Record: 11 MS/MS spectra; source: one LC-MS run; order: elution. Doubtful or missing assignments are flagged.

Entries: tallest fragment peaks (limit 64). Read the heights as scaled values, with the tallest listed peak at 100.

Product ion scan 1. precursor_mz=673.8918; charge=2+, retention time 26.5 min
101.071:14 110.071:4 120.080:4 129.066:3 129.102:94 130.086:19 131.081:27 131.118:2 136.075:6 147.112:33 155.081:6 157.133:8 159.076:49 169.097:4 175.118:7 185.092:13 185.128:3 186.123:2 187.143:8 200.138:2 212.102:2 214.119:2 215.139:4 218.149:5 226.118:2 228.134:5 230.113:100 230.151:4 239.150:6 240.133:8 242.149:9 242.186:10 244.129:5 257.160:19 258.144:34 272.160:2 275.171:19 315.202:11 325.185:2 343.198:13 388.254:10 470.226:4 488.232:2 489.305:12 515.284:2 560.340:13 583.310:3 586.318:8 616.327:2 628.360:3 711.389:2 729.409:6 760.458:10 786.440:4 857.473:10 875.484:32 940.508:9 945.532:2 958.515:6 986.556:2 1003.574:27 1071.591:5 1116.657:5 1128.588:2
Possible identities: {"SAALKDSIATLQK selected as M+1": "99%"}
Matched intensity: 85%
Residues whose order the peaks leave open: S1-A2, S7-I8
Ions assigned: 147.112 is y1 | 275.171 is y2 | 388.254 is y3 | 489.305 is y4 | 560.340 is y5 | 760.458 is y7 | 875.484 is y8 | 1003.574 is y9 | 1116.657 is y10 | 159.076 is b2 | 230.113 is b3 | 343.198 is b4 | 586.318 is b6 | 786.440 is b8 | 857.473 is b9 | 958.515 is b10 | 1071.591 is b11 | 129.102 is y1-H2O | 130.086 is y1-NH3 | 257.160 is y2-H2O | 258.144 is y2-NH3 | 986.556 is y9-NH3 | 212.102 is b3-H2O | 325.185 is b4-H2O | 940.508 is b10-H2O | 131.081 is a2 | 315.202 is a4 | 157.133 is int AL-CO | 185.128 is int AL | 187.143 is int TL-CO | 215.139 is int TL | 242.149 is int LQ | 242.186 is int LK | 244.129 is int KD | 272.160 is int SIA | 101.071 is imm. Q

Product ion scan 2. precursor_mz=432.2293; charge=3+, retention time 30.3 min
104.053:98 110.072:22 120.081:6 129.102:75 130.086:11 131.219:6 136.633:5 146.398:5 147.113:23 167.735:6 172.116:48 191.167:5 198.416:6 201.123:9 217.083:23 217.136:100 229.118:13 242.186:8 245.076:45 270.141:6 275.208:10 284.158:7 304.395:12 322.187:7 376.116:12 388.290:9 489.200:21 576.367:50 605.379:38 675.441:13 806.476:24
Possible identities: {"MIDEMVSTLKK": "99%"}
Matched intensity: 75%
Protein match: Uncharacterized protein (PCOR1329_LOCUS51872, A0ABN9UX88)
Location: 90-100
Residues whose order the peaks leave open: M1-E4, S7-T8
Ions assigned: 147.113 is y1 | 275.208 is y2 | 388.290 is y3 | 576.367 is y5 | 675.441 is y6 | 806.476 is y7 | 489.200 is b4 | 129.102 is y1-H2O | 130.086 is y1-NH3 | 217.136 is a2 | 201.123 is int ID-CO | 217.083 is int DE-CO | 229.118 is int ID | 242.186 is int LK | 245.076 is int DE | 376.116 is int DEM | 104.053 is imm. M

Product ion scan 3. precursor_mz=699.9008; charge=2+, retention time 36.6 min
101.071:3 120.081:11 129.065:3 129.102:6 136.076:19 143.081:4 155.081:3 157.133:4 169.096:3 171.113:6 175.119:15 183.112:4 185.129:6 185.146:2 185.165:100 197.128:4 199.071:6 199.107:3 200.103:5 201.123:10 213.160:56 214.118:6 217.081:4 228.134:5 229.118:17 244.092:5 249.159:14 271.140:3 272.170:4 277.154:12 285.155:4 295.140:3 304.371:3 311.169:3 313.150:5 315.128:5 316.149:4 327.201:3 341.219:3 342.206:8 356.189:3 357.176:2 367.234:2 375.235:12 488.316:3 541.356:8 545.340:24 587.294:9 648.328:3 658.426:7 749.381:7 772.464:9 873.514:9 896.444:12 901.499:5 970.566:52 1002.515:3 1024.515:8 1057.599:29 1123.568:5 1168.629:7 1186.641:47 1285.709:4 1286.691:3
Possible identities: {"IVESPTNLGISLR": "99%"}
Matched intensity: 69%
Residues whose order the peaks leave open: S11-L12
Ions assigned: 175.119 is y1 | 375.235 is y3 | 488.316 is y4 | 545.340 is y5 | 658.426 is y6 | 772.464 is y7 | 873.514 is y8 | 970.566 is y9 | 1057.599 is y10 | 1186.641 is y11 | 1285.709 is y12 | 213.160 is b2 | 342.206 is b3 | 1168.629 is y11-H2O | 185.165 is a2 | 171.113 is int LG | 183.112 is int IS-H2O | 199.071 is int ES-H2O | 199.107 is int PT | 201.123 is int IS | 217.081 is int ES | 228.134 is int NL | 229.118 is int VE | 285.155 is int NLG | 295.140 is int PTN-H2O | 313.150 is int PTN | 316.149 is int VES

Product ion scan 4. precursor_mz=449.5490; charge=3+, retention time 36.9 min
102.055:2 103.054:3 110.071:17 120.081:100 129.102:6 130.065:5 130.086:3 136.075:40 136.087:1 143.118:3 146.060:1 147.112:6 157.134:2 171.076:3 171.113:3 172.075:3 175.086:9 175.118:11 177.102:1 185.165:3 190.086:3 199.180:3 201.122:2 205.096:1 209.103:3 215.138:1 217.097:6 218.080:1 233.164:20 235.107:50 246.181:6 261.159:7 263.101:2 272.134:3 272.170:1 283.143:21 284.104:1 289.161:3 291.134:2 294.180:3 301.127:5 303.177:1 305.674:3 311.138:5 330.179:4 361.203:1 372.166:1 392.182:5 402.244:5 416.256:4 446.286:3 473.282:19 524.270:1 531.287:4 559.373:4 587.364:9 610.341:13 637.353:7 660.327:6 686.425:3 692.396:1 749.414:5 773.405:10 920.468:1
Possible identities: {"DFYFYHAINR selected as M+1": "99%"}
Matched intensity: 64%
Protein match: Glutamine-dependent NAD(+) synthetase (PCOR1329_LOCUS68531, A0ABN9WQX5)
Location: 548-557
Residues whose order the peaks leave open: D1-F2
Ions assigned: 175.118 is y1 | 289.161 is y2 | 402.244 is y3 | 473.282 is y4 | 610.341 is y5 | 305.674 is y5^2 | 773.405 is y6 | 920.468 is y7 | 263.101 is b2 | 272.134 is y2-NH3 | 235.107 is a2 | 209.103 is int HA | 283.143 is int FY-CO | 301.127 is int YH | 311.138 is int FY | 372.166 is int YHA | 110.071 is imm. H | 120.081 is imm. F | 136.075 is imm. Y

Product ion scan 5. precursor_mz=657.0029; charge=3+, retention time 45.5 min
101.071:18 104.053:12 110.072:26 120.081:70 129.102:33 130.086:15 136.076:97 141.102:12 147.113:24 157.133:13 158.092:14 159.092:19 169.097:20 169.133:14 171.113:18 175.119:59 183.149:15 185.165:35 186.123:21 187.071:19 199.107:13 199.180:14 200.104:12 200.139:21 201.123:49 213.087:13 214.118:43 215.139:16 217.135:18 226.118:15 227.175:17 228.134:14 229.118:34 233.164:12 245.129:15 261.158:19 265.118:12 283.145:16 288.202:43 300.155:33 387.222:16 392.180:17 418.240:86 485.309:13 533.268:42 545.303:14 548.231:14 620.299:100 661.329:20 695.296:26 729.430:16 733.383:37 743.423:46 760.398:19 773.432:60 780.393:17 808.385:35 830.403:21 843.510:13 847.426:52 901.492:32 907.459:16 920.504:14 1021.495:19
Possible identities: {"FPTYGEIVNVNLSDGSVR selected as M+2": "99%"}
Matched intensity: 57%
Residues whose order the peaks leave open: F1-P2, T3-E6, G15-V17
Ions assigned: 175.119 is y1 | 418.240 is y4 | 533.268 is y5 | 620.299 is y6 | 733.383 is y7 | 847.426 is y8 | 245.129 is b2 | 695.296 is b6 | 808.385 is b7 | 907.459 is b8 | 1021.495 is b9 | 158.092 is y1-NH3 | 830.403 is y8-NH3 | 217.135 is a2 | 780.393 is a7 | 171.113 is int PT-CO | 186.123 is int VN-CO | 187.071 is int GE | 199.107 is int PT | 200.139 is int NL-CO | 201.123 is int LS | 214.118 is int VN | 228.134 is int NL | 265.118 is int TY | 300.155 is int GEI | 548.231 is int PTYGE | 120.081 is imm. F | 136.076 is imm. Y

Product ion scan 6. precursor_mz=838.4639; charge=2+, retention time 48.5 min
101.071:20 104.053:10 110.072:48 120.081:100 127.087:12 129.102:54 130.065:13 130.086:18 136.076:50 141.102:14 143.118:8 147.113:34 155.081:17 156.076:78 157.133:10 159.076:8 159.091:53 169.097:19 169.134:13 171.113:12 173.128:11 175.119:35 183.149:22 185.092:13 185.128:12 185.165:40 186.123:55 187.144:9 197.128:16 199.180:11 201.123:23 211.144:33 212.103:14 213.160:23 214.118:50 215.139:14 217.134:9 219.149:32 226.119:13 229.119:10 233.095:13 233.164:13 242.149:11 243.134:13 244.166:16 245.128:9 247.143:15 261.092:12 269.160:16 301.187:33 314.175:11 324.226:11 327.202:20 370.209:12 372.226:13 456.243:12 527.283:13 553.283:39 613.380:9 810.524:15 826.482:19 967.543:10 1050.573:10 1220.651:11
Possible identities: {"NVLEAVSHPFIVTLH": "99%"}
Matched intensity: 31%
Protein match: Protein kinase domain-containing protein (PCOR1329_LOCUS80874, A0ABN9Y2Q4)
Location: 64-78
Residues whose order the peaks leave open: N1-V2, S7-H8, P9-V12
Ions assigned: 156.076 is y1 | 269.160 is y2 | 370.209 is y3 | 826.482 is y7 | 1050.573 is y9 | 214.118 is b2 | 327.202 is b3 | 456.243 is b4 | 527.283 is b5 | 186.123 is a2 | 110.072 is imm. H | 120.081 is imm. F

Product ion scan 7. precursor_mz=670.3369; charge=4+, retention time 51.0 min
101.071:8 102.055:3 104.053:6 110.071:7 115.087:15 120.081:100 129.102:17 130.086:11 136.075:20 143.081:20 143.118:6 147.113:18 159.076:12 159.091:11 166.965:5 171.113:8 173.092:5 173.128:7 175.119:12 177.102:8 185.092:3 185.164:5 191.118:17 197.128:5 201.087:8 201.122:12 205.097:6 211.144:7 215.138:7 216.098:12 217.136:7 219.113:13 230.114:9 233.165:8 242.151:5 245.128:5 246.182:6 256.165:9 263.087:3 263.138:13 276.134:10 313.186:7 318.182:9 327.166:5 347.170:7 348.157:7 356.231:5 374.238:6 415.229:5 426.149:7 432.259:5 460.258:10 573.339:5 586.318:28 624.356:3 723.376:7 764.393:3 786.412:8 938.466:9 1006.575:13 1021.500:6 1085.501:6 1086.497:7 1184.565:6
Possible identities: {"AALGFISGSLTGAFAEVM[+15.9949]TNHPDQVK selected as M+1": "99%"}
Matched intensity: 78%
Protein match: Mitochondrial carrier protein (PCOR1329_LOCUS30482, A0ABN9SL01)
Location: 178-203
Residues whose order the peaks leave open: S7-E16, T19-N20, P22-D23
Ions assigned: 147.113 is y1 | 246.182 is y2 | 374.238 is y3 | 586.318 is y5 | 723.376 is y6 | 938.466 is y8 | 1085.501 is y9 | 1184.565 is y10 | 143.081 is b2 | 256.165 is b3 | 313.186 is b4 | 460.258 is b5 | 573.339 is b6 | 129.102 is y1-H2O | 130.086 is y1-NH3 | 1021.500 is y9-CH4SO | 786.412 is b9-H2O | 115.087 is a2 | 432.259 is a5 | 143.118 is int LG-CO | 159.076 is int TG | 171.113 is int LG | 173.092 is int AE-CO | 173.128 is int IS-CO | 177.102 is int GF-CO | 191.118 is int AF-CO | 197.128 is int LT-H2O | 201.087 is int AE | 201.122 is int IS | 205.097 is int GF | 215.138 is int LT | 216.098 is int TN | 219.113 is int AF | 230.114 is int TGA | 242.151 is int ALG | 276.134 is int GAF | 318.182 is int LGF | 347.170 is int GAFA | 348.157 is int FAE | 101.071 is imm. Q | 102.055 is imm. E | 104.053 is imm. M | 110.071 is imm. H | 120.081 is imm. F | 1086.497 is y9 M+1

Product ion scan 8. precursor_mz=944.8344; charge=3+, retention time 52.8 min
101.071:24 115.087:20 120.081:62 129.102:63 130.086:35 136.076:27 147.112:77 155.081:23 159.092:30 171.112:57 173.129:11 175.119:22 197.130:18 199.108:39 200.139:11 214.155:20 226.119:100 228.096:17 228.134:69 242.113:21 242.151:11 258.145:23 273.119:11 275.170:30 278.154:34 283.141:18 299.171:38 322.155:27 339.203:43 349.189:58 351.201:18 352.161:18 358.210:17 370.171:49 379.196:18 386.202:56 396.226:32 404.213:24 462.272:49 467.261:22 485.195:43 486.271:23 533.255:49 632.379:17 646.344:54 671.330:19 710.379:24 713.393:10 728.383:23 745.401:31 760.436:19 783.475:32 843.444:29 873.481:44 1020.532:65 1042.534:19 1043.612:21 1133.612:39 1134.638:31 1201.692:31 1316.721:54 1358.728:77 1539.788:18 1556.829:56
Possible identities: {"GGIASVSGVSSASLTPTPQLFQVLEEQK selected as M+2": "99%"}
Matched intensity: 58%
Protein match: PSP proline-rich domain-containing protein (PCOR1329_LOCUS75537, A0ABN9XG28)
Location: 535-562
Residues whose order the peaks leave open: G1-I3, V6-T15, P16-T17, P18-Q19, F21-Q22
Ions assigned: 147.112 is y1 | 275.170 is y2 | 404.213 is y3 | 533.255 is y4 | 646.344 is y5 | 745.401 is y6 | 1020.532 is y8 | 1133.612 is y9 | 1358.728 is y11 | 1556.829 is y13 | 228.134 is b3 | 299.171 is b4 | 386.202 is b5 | 129.102 is y1-H2O | 130.086 is y1-NH3 | 258.145 is y2-NH3 | 1539.788 is y13-NH3 | 467.261 is b6-H2O | 710.379 is b9-H2O | 200.139 is a3 | 358.210 is a5 | 171.112 is int GI | 199.108 is int TP | 214.155 is int QL-CO | 226.119 is int PQ | 242.151 is int QL | 339.203 is int PQL | 486.271 is int PQLF | 713.393 is int PQLFQV | 101.071 is imm. Q | 120.081 is imm. F

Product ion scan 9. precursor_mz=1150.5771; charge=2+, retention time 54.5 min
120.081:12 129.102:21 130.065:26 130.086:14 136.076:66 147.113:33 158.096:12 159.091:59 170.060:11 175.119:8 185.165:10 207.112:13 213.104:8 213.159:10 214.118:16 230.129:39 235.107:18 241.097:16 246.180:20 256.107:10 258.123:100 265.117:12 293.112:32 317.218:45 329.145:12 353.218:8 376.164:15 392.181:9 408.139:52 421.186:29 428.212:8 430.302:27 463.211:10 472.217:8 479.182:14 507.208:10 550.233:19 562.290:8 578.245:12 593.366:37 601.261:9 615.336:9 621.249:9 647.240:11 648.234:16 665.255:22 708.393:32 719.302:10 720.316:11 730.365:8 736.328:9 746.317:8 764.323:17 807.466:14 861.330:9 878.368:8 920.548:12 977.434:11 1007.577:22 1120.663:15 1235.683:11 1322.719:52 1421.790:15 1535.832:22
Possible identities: {"WAYEDVNVSDLSLVDYIAVK selected as M+1": "99%"}
Matched intensity: 79%
Residues whose order the peaks leave open: W1-A2
Ions assigned: 147.113 is y1 | 246.180 is y2 | 317.218 is y3 | 430.302 is y4 | 593.366 is y5 | 708.393 is y6 | 807.466 is y7 | 920.548 is y8 | 1007.577 is y9 | 1120.663 is y10 | 1235.683 is y11 | 1322.719 is y12 | 1421.790 is y13 | 1535.832 is y14 | 258.123 is b2 | 421.186 is b3 | 550.233 is b4 | 665.255 is b5 | 764.323 is b6 | 878.368 is b7 | 977.434 is b8 | 129.102 is y1-H2O | 130.086 is y1-NH3 | 647.240 is b5-H2O | 746.317 is b6-H2O | 230.129 is a2 | 736.328 is a6 | 185.165 is int LV-CO | 207.112 is int AY-CO | 213.159 is int LV | 214.118 is int VN | 235.107 is int AY | 265.117 is int YE-CO | 293.112 is int YE | 329.145 is int DVN | 392.181 is int DYI | 408.139 is int YED | 428.212 is int DVNV | 507.208 is int YEDV | 136.076 is imm. Y | 159.091 is imm. W

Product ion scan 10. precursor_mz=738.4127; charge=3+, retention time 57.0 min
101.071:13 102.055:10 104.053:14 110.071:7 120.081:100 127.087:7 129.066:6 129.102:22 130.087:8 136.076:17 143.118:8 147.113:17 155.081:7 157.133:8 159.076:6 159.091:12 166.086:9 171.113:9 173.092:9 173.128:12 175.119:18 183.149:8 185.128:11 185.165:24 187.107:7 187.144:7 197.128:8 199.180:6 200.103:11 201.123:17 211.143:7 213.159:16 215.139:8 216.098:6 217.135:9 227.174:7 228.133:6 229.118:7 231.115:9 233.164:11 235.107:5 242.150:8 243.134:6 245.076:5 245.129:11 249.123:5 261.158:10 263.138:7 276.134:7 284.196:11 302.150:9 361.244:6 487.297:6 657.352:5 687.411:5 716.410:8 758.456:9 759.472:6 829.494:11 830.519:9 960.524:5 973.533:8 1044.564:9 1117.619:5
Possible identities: {"GLK[+43.0058]EALAILSDETAASLLQAR": "25%", "[+43.0058]-GLKEALAILSDETAASLLQAR": "5%"}
These differ only in where the modification sits.
Ions assigned, taking the likeliest candidate: 175.119 is y1 | 487.297 is y4 | 687.411 is y6 | 758.456 is y7 | 829.494 is y8 | 171.113 is b2 | 263.138 is b5-NH3^2 | 143.118 is a2 | 101.071 is imm. Q | 102.055 is imm. E

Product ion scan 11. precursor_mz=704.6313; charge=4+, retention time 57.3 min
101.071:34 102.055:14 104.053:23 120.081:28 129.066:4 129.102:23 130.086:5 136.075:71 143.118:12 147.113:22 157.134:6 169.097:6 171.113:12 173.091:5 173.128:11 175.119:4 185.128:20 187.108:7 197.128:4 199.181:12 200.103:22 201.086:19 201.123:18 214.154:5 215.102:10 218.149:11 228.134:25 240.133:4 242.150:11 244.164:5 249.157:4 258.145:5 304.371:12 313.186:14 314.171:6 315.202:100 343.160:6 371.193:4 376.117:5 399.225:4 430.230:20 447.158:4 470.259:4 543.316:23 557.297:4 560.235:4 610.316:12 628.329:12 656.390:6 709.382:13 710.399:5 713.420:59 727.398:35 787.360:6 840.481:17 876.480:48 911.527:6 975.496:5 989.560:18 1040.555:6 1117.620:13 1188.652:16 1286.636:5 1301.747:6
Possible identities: {"EKGLEAVLAEMDVQLAQIYGLLDPAK selected as M+1": "99%"}
Matched intensity: 89%
Protein match: Triosephosphate isomerase (PCOR1329_LOCUS74434, A0ABN9XC90)
Location: 33-58
Residues whose order the peaks leave open: E1-K2, G3-E5, M11-D12, V13-Q14
Ions assigned: 147.113 is y1 | 218.149 is y2 | 315.202 is y3 | 430.230 is y4 | 543.316 is y5 | 656.390 is y6 | 713.420 is y7 | 876.480 is y8 | 989.560 is y9 | 1117.620 is y10 | 1188.652 is y11 | 1301.747 is y12 | 258.145 is b2 | 557.297 is b5 | 628.329 is b6 | 727.398 is b7 | 840.481 is b8 | 911.527 is b9 | 1040.555 is b10 | 1286.636 is b12 | 129.102 is y1-H2O | 130.086 is y1-NH3 | 201.123 is y2-NH3 | 240.133 is b2-H2O | 610.316 is b6-H2O | 709.382 is b7-H2O | 102.055 is a1 | 143.118 is int GL-CO | 157.134 is int LA-CO | 169.097 is int PA | 171.113 is int GL | 173.091 is int EA-CO | 185.128 is int LA | 187.108 is int DV-CO | 200.103 is int AQ | 201.086 is int EA | 214.154 is int QL-CO | 215.102 is int DV | 228.134 is int VQ | 242.150 is int QL | 313.186 is int QLA | 314.171 is int LEA | 343.160 is int DVQ | 371.193 is int GLEA | 376.117 is int EMD | 399.225 is int GLLD | 447.158 is int AEMD | 101.071 is imm. Q | 104.053 is imm. M | 136.075 is imm. Y

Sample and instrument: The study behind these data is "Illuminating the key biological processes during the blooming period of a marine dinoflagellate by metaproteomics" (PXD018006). The sample analysed here came from Prorocentrum donghaiense. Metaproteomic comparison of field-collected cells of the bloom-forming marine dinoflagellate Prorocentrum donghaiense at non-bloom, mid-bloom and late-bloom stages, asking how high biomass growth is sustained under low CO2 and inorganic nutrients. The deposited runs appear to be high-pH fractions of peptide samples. Experimental condition: material: cells (field phytoplankton); setting: coastal sea, dinoflagellate bloom area; extract: tryptic peptides, high-pH reversed-phase fraction. Peptides were generated by digestion with trypsin. For these measurements the instrument was Q Exactive HF and fragmentation was done by HCD.